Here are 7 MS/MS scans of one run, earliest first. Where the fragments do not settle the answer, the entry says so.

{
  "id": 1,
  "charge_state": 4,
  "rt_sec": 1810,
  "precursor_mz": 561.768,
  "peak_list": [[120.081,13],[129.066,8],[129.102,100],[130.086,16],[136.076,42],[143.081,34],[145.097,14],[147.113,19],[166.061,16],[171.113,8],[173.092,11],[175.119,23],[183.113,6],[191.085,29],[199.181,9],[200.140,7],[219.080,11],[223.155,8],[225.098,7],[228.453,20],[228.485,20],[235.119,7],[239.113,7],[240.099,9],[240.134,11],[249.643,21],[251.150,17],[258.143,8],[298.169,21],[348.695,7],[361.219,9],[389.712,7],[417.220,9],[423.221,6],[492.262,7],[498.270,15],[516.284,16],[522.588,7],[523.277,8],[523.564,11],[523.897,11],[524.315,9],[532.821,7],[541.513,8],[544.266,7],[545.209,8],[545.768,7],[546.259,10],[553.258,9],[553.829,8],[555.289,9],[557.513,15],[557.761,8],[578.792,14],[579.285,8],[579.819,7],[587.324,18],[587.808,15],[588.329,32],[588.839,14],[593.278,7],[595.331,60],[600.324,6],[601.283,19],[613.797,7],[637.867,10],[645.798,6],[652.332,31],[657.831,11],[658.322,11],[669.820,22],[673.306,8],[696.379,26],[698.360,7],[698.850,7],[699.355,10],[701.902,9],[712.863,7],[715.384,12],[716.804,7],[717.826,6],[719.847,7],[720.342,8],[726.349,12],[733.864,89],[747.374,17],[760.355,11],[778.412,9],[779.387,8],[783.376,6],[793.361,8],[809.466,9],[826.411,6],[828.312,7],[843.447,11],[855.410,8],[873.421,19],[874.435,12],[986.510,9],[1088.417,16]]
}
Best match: QEELRRMEELHNQEM(+15.99)QK
Chance of being right: 90%
Alternative assignments: none
Molecular formula: C90H150N30O33S2
Ions assigned: 147.113 = y1, 793.361 = y6, 716.804 = y11++, 601.283 = b9++, 657.831 = b10++, 726.349 = b11++, 783.376 = b12++, 522.588 = b12+++, 129.102 = y1-H2O, 130.086 = y1-NH3, 258.143 = y2-NH3, 240.099 = b2-H2O, 545.768 = prec-CH4SO++++, 557.513 = prec-NH3++++, 557.761 = prec-NH3++++ 13C
Further peaks fit a co-eluting peptide: TAQEKDSLITPHVSR [z=3] - 173.092 = b2, 175.119 = y1, 361.219 = y3, 595.331 = y5, 696.379 = y6, 809.466 = y7, 986.510 = b9

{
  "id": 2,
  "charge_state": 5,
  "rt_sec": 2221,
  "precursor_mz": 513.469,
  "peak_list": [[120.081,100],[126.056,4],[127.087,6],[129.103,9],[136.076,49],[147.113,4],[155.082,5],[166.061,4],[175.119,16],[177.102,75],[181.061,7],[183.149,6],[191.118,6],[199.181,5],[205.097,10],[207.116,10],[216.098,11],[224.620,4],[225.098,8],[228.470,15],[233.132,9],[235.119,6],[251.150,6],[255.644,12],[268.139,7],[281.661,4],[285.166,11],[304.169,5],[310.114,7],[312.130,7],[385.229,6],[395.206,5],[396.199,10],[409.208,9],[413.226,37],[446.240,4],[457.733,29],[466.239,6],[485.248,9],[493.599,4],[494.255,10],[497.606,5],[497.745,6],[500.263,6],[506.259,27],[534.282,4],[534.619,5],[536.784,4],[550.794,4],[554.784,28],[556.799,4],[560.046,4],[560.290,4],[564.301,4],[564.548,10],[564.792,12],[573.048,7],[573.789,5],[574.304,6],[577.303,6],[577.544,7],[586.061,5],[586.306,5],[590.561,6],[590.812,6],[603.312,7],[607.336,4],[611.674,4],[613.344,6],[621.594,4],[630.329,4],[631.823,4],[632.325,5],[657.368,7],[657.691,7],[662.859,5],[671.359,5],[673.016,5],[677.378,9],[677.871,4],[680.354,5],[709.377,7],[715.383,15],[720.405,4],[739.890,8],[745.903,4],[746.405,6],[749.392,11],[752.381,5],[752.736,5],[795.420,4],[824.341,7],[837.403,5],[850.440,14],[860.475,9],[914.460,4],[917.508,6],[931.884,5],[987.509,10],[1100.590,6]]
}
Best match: GFSQSSHLIQHQIIHTGERPYK
Chance of being right: 99%
Alternative assignments: none
Molecular formula: C114H175N35O33
Ions assigned: 147.113 = y1, 749.392 = y6, 850.440 = y7, 987.509 = y8, 494.255 = y8++, 1100.590 = y9, 550.794 = y9++, 607.336 = y10++, 671.359 = y11++, 739.890 = y12++, 493.599 = y12+++, 860.475 = y14++, 611.674 = y15+++, 657.368 = y16+++, 715.383 = y18+++, 205.097 = b2, 129.103 = y1-H2O, 485.248 = y8-H2O++, 662.859 = y11-NH3++, 795.420 = y13-NH3++, 177.102 = a2, 312.130 = internal SSH, 120.081 = imm(F), 136.076 = imm(Y)

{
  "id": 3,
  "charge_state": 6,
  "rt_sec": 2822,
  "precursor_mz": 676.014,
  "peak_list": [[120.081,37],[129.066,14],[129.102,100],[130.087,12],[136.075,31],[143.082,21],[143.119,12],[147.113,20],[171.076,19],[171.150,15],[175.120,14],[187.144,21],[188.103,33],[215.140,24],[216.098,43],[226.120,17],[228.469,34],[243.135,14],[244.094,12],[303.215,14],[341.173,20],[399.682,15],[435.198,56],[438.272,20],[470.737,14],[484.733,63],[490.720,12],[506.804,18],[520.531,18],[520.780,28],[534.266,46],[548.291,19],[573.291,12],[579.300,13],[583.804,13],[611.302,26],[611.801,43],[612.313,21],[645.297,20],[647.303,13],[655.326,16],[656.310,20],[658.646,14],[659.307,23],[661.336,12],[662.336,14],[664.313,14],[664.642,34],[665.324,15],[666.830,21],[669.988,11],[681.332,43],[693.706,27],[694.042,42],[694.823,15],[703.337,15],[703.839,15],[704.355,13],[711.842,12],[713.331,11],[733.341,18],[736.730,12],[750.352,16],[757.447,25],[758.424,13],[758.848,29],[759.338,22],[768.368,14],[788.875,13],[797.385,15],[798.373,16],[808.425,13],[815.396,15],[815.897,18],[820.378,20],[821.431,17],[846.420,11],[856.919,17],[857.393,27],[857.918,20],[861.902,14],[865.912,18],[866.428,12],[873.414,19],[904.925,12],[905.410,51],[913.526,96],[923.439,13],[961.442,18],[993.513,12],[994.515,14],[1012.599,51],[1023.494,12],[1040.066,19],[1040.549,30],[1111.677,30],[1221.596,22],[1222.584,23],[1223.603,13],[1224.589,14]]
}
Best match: KMQQENM(+15.99)KPQEQLTLEPYERDHAVVVGVYRPPPK
Chance of being right: 80%
Alternative assignments: KM(+15.99)QQENMKPQEQLTLEPYERDHAVVVGVYRPPPK 5%
Ions assigned (first sequence): 147.113 = y1, 438.272 = y4, 757.447 = y6, 913.526 = y8, 1012.599 = y9, 506.804 = y9++, 1111.677 = y10, 1040.066 = y18++, 693.706 = y18+++, 736.730 = y19+++, 645.297 = b5, 759.338 = b6, 694.823 = b11++, 758.848 = b12++, 815.396 = b13++, 865.912 = b14++, 129.102 = y1-H2O, 130.087 = y1-NH3, 758.424 = y14-H2O++, 856.919 = b14-H2O++, 857.393 = b14-NH3++, 136.075 = imm(Y), 694.042 = y18+++ 13C, 815.897 = b13++ 13C

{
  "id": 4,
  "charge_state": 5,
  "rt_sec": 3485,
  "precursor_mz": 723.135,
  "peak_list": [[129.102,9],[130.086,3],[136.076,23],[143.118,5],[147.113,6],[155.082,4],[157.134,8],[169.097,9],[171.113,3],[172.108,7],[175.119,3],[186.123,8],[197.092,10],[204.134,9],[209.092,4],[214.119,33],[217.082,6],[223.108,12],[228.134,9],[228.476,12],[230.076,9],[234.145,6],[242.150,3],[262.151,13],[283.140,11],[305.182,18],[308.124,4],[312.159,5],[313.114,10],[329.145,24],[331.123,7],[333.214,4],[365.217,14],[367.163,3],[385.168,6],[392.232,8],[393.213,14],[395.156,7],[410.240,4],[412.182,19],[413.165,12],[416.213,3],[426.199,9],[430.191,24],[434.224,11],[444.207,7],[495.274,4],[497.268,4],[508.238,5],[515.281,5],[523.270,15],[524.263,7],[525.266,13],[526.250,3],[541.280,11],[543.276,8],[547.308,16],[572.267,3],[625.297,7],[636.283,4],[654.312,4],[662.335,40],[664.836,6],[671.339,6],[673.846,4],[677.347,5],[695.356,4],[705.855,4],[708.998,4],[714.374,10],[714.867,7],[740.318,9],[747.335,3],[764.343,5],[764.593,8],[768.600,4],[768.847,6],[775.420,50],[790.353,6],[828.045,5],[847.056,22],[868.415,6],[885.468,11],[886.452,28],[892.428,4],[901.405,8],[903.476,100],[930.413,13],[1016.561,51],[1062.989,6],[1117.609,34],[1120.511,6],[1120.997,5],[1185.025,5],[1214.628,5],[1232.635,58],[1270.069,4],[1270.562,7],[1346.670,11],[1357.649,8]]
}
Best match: LNVCVSKQPAIM(+15.99)PGQSYGLEDGSCSYKDFSESR
Chance of being right: 60%
Alternative assignments: none
Ions assigned: 175.119 = y1, 262.151 = y2, 625.297 = y5, 740.318 = y6, 868.415 = y7, 228.134 = b2, 426.199 = y7-NH3++, 136.076 = imm(Y)
Further peaks fit a co-eluting peptide: VNDTIQIDLETGK [z=2] - 147.113 = y1, 204.134 = y2, 214.119 = b2, 305.182 = y3, 329.145 = b3, 430.191 = b4, 434.224 = y4, 543.276 = b5, 547.308 = y5, 662.335 = y6, 671.339 = b6, 775.420 = y7, 903.476 = y8, 1016.561 = y9, 1117.609 = y10, 1232.635 = y11, 1346.670 = y12

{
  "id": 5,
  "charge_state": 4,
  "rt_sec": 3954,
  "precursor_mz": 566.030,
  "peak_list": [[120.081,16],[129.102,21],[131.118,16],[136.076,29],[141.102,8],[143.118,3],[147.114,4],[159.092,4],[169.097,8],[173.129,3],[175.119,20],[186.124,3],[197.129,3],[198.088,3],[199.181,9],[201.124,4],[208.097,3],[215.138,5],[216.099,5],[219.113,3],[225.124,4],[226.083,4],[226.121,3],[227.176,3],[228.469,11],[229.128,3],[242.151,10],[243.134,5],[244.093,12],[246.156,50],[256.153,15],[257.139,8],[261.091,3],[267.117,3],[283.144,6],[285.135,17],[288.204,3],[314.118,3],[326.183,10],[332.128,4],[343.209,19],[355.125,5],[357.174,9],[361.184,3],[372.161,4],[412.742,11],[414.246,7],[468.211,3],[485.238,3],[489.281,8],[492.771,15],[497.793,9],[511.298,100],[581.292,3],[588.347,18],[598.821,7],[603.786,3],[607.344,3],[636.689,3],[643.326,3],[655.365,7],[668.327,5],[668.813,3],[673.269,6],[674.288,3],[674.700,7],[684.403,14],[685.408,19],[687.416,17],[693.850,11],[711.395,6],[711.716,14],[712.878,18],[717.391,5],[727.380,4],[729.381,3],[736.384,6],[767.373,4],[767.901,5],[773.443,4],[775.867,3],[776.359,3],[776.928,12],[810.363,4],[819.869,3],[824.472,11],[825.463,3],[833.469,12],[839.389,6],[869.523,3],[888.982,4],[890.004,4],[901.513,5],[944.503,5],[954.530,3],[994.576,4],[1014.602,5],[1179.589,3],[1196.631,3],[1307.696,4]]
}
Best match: HFSWDKYLEETNSLPAPAR
Chance of being right: 99%
Alternative assignments: none
Molecular formula: C103H149N27O31
Ions assigned: 175.119 = y1, 246.156 = y2, 343.209 = y3, 414.246 = y4, 511.298 = y5, 256.153 = y5++, 825.463 = y8, 285.135 = b2, 673.269 = b5, 603.786 = b9++, 229.128 = y2-NH3, 326.183 = y3-NH3, 810.363 = b13-H2O++, 257.139 = a2, 120.081 = imm(F), 136.076 = imm(Y), 159.092 = imm(W)
Further peaks fit a co-eluting peptide: LQNEILKDLSDGIHVVKDAR [z=4] - 242.151 = b2, 361.184 = y3, 485.238 = b4, 489.281 = y4, 588.347 = y5, 687.416 = y6, 824.472 = y7, 954.530 = b8, 994.576 = y9, 1196.631 = y11

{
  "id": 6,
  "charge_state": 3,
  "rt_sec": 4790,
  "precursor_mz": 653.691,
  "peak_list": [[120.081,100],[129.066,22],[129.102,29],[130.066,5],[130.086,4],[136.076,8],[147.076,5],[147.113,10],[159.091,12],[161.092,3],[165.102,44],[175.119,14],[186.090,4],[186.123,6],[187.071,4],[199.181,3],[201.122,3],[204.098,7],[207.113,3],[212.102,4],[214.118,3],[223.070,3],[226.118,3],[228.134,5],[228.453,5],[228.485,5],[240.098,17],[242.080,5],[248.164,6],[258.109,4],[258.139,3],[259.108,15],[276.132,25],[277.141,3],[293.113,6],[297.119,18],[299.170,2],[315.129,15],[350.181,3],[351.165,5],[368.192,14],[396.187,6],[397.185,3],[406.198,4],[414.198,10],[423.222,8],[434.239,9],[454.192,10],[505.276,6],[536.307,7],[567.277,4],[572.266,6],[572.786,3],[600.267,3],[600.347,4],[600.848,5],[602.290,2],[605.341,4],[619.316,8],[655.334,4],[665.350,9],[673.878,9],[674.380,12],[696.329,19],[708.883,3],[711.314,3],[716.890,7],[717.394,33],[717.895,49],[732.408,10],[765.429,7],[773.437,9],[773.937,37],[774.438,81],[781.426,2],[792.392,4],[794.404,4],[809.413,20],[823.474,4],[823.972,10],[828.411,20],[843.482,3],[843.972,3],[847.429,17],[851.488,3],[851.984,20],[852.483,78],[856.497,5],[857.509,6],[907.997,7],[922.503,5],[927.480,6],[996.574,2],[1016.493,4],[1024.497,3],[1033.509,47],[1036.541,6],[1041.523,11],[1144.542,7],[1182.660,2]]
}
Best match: EQGVLSFWRGNLANVIR
Chance of being right: 90%
Alternative assignments: none
Molecular formula: C88H139N27O24
Ions assigned: 175.119 = y1, 856.497 = y8, 716.890 = y12++, 773.437 = y13++, 851.488 = y15++, 258.109 = b2, 315.129 = b3, 414.198 = b4, 240.098 = b2-H2O, 297.119 = b3-H2O, 396.187 = b4-H2O, 120.081 = imm(F), 159.091 = imm(W)

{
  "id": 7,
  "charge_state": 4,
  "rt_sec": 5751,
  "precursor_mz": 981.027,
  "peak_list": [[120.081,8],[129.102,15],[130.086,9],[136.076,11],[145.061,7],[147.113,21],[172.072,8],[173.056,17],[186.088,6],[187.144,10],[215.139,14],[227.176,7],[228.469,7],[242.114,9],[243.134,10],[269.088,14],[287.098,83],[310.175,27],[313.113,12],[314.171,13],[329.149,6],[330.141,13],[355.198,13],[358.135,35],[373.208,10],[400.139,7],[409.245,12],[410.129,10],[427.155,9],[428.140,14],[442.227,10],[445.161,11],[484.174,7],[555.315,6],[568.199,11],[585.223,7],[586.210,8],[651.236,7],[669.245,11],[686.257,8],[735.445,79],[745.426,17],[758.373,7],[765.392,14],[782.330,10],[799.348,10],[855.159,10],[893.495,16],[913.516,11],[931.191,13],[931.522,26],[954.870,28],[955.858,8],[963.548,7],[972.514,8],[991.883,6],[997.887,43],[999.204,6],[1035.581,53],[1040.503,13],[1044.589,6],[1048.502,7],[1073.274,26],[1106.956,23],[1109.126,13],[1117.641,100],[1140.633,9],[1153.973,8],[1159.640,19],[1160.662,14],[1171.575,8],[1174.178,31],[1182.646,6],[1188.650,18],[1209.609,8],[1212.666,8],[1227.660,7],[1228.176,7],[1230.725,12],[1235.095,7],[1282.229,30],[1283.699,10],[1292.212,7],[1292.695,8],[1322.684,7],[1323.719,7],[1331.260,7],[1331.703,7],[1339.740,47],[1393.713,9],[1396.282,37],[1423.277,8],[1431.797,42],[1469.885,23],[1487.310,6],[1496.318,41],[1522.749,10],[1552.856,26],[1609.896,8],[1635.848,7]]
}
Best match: DGNASGTTLLEALDCILPPTRPTDKPLRLPLQDVYK
Chance of being right: 98%
Alternative assignments: none
Molecular formula: C173H286N46O55S
Ions assigned: 147.113 = y1, 310.175 = y2, 409.245 = y3, 1469.885 = y12, 735.445 = y12++, 1117.641 = y19++, 745.426 = y19+++, 1174.178 = y20++, 1230.725 = y21++, 1282.229 = y22++, 855.159 = y22+++, 1339.740 = y23++, 893.495 = y23+++, 1396.282 = y24++, 931.191 = y24+++, 1431.797 = y25++, 954.870 = y25+++, 1496.318 = y26++, 997.887 = y26+++, 1552.856 = y27++, 1035.581 = y27+++, 1073.274 = y28+++, 1106.956 = y29+++, 1140.633 = y30+++, 1159.640 = y31+++, 1188.650 = y32+++, 173.056 = b2, 287.098 = b3, 358.135 = b4, 129.102 = y1-H2O, 130.086 = y1-NH3, 1109.126 = y19-NH3++, 1423.277 = y25-NH3++, 1487.310 = y26-H2O++, 269.088 = b3-H2O, 427.155 = b5-H2O, 428.140 = b5-NH3, 484.174 = b6-H2O, 585.223 = b7-H2O, 586.210 = b7-NH3, 145.061 = a2, 330.141 = a4, 172.072 = internal GN, 186.088 = internal NA, 187.144 = internal TL-CO, 215.139 = internal TL, 227.176 = internal LL, 243.134 = internal LE, 314.171 = internal LEA, 373.208 = internal GTTL, 442.227 = internal PTDK, 136.076 = imm(Y), 931.522 = y24+++ 13C

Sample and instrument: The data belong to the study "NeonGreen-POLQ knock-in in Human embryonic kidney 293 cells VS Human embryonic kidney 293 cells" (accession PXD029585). The sample derives from Homo sapiens. enzyme=trypsin. Fragmentation by HCD; spectra measured on Orbitrap Exploris 480.